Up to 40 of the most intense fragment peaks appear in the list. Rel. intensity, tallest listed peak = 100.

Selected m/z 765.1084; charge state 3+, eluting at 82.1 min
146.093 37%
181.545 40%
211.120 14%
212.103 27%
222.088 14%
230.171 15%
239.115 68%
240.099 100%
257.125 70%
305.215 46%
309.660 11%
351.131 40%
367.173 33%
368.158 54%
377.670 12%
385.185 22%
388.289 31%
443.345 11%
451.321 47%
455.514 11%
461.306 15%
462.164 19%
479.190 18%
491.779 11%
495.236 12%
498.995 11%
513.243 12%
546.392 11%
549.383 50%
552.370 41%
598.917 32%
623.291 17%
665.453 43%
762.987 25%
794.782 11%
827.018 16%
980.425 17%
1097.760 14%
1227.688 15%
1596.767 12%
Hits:
1. QQQQQQNDVVK[+304.2071]LTK[+304.2071], 99%
Modifications: a TMTpro tag on K11 and a TMTpro tag on K14
Chemical formula: C86[13C]14H171N25[15N]4O31
Theoretical neutral mass: 2292.3047 Da
Precursor error: -0.6 ppm
Explained intensity: 66%
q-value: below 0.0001
From protein: Ras-related protein Rab-35 (Rab35, Q6PHN9)
Location: 179-192
Taxon: Mus musculus
Neutral mass: 2292.303 Da
Assigned peaks: b2-H2O at 239.12, b2-NH3 at 240.10, b2 at 257.13, intact tag at 305.22, b3-H2O at 367.17, b3-NH3 at 368.16, b3 at 385.19, y1 at 451.32, b4-H2O at 495.24, b4 at 513.24, internal K[+304.2071]L at 546.39, y4(2+) at 549.38, y2 at 552.37, y5(2+) at 598.92, b5-H2O at 623.29, y3 at 665.45, y8(2+) at 762.99, y9(2+) at 827.02, b8-H2O at 980.43, y4 at 1097.76

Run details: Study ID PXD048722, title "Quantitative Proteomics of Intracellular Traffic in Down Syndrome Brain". Organism of origin: Mus musculus. The peptides come from proteins digested with trypsin. Data were collected on Orbitrap Fusion.